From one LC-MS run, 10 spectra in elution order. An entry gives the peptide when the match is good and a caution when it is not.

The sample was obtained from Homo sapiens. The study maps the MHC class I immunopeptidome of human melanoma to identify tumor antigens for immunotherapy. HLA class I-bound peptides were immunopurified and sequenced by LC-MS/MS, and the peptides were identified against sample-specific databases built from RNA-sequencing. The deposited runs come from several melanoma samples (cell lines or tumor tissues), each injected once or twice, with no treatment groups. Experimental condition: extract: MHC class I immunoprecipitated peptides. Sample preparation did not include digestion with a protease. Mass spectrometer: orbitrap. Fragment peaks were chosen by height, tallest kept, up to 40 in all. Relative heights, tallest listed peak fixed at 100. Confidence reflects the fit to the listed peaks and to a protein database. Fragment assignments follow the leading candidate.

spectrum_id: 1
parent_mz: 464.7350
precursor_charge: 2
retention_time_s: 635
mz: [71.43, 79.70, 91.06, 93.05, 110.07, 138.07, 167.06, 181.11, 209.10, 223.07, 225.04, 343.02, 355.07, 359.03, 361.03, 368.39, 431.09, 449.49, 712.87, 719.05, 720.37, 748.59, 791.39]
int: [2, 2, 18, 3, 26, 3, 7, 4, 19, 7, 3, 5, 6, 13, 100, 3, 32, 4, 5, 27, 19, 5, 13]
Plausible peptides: no peptide assigned
Neutral mass: 927.455 Da

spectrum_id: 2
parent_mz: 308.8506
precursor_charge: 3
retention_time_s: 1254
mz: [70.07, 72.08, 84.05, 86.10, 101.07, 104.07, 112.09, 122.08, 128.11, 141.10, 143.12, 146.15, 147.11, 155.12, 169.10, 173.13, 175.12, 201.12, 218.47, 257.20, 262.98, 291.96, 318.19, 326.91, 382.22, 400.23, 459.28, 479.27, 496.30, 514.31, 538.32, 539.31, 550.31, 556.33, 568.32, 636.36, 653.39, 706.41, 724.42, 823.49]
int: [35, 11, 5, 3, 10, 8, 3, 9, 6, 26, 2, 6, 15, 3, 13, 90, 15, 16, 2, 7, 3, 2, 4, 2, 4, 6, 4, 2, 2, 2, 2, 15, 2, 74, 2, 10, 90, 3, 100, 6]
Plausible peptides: unassigned
Neutral mass: 923.530 Da

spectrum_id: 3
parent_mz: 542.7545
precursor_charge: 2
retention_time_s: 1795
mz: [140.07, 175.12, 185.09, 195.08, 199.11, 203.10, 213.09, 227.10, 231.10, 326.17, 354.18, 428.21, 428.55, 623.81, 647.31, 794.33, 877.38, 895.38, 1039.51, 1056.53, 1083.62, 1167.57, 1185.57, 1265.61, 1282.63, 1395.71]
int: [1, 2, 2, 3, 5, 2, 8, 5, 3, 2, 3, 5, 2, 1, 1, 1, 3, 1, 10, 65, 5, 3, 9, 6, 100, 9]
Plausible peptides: unknown
Neutral mass: 1083.494 Da

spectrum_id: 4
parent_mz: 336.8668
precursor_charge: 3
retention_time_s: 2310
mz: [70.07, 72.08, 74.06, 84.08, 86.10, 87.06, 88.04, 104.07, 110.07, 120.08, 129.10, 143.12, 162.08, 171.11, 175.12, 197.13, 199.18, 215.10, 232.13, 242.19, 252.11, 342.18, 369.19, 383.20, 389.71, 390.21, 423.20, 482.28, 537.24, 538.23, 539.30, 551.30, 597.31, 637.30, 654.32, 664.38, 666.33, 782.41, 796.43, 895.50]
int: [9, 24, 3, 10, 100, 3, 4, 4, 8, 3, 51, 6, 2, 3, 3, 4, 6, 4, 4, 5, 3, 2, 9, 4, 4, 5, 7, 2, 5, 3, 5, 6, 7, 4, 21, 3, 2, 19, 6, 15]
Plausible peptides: no peptide assigned
Neutral mass: 1007.579 Da

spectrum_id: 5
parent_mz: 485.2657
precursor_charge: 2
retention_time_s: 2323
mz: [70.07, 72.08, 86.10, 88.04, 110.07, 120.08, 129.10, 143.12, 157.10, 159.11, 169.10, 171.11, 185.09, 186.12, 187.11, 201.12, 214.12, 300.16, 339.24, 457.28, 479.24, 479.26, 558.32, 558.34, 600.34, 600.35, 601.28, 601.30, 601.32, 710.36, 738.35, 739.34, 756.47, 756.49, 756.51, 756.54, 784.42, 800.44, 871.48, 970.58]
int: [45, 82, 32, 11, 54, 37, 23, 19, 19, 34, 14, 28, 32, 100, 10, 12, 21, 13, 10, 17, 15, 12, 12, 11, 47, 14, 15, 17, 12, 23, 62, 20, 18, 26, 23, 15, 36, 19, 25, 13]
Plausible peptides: not identified
Neutral mass: 968.517 Da

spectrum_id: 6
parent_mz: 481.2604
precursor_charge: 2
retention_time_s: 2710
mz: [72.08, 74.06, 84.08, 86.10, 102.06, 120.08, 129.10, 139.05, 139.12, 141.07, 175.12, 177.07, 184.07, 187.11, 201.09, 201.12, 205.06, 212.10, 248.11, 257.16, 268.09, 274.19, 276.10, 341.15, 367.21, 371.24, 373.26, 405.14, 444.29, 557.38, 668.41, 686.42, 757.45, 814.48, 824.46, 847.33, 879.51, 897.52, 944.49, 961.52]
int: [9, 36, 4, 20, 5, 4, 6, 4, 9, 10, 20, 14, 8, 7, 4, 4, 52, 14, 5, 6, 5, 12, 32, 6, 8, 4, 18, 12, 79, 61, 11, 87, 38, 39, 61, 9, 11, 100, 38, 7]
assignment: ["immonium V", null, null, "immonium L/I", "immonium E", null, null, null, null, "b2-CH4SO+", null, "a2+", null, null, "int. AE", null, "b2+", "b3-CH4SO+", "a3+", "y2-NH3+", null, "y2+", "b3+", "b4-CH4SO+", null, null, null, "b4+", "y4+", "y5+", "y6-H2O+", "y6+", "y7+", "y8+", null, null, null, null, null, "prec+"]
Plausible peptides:
1. M[Oxidation]GAELGLRV (60%)
2. M[Oxidation]GALEGLRV (10%)
The peaks leave doubt about the order of one residue pair.
Neutral mass: 960.506 Da

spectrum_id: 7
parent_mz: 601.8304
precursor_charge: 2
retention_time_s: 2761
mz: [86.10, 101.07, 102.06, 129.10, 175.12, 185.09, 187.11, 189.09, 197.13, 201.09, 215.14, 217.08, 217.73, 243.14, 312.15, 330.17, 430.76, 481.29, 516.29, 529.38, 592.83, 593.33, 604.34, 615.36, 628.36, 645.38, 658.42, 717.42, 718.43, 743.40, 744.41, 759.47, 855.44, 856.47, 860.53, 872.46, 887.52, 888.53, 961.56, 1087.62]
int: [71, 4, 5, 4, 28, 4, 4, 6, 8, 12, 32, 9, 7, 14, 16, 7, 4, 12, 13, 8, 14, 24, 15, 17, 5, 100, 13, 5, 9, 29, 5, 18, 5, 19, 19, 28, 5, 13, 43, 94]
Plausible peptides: none found
Neutral mass: 1201.646 Da

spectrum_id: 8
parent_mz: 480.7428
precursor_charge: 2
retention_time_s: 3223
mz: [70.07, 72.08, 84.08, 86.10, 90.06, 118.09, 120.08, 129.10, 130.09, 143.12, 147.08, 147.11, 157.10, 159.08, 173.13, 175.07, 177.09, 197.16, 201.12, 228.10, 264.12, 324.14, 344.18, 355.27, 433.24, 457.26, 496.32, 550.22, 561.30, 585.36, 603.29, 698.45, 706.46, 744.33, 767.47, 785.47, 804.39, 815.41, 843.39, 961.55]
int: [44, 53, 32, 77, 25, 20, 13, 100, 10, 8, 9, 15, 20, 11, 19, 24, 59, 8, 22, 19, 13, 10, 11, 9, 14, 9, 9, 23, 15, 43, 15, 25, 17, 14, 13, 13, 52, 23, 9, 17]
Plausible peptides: unknown
Neutral mass: 959.471 Da

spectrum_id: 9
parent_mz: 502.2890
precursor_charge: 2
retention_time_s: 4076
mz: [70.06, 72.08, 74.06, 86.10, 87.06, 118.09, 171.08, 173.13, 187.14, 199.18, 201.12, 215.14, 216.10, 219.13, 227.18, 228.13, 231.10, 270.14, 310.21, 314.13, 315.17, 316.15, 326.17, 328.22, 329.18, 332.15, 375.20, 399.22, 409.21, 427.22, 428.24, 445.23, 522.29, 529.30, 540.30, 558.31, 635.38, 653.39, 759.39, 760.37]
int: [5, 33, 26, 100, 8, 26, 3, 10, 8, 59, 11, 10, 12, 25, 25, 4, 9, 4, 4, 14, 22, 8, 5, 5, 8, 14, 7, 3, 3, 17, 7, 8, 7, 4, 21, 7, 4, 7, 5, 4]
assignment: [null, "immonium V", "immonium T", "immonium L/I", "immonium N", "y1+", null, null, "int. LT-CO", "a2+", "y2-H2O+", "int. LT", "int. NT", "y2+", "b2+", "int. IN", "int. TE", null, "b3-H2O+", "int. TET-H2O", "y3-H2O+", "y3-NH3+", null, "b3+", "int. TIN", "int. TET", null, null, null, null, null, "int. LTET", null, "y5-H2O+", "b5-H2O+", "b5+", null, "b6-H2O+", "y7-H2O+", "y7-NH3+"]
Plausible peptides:
1. ILTETINTV (90%)
Elemental formula: C44H78N10O16 | Precursor mass error: +3.7 ppm | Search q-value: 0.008 | Source protein: General vesicular transport factor p115 (USO1, O60763) | Protein's organism: Homo sapiens | Neutral mass: 1002.563 Da

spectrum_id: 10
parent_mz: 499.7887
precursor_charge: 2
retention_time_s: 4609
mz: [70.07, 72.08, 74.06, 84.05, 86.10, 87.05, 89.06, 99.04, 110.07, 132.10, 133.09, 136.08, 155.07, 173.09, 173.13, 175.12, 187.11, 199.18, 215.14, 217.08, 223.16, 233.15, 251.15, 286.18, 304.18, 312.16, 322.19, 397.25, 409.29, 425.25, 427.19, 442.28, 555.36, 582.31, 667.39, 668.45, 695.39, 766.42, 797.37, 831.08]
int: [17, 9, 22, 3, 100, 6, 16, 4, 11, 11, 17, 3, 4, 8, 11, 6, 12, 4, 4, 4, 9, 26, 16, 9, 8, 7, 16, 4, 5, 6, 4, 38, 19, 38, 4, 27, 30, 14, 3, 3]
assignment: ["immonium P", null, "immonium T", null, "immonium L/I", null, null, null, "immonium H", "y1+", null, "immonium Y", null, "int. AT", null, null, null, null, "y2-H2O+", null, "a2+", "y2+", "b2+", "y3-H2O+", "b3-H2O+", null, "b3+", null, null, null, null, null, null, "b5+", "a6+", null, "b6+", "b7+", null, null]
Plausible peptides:
1. HLAPYLATL (90%)
Elemental formula: C48H75N11O12 | Precursor mass error: +3.2 ppm | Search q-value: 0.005 | Source protein: Mediator of RNA polymerase II transcription subunit 13-like (MED13L, Q71F56) | Protein's organism: Homo sapiens | Neutral mass: 997.563 Da